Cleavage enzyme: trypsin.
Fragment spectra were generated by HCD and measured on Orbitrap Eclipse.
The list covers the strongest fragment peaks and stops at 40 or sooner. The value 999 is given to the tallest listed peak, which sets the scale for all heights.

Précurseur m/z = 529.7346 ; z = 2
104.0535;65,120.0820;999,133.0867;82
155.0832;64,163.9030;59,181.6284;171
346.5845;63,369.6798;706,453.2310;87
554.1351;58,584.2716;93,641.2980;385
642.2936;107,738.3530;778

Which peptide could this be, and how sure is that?
[+42.0106]-MFPGMFMR (confidence 99%)

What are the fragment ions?
- 104.05: Imm-M
- 120.08: Imm-F
- 155.08: int(PG)
- 369.68: y6++
- 453.23: y3
- 584.27: y4
- 641.30: y5
- 738.35: y6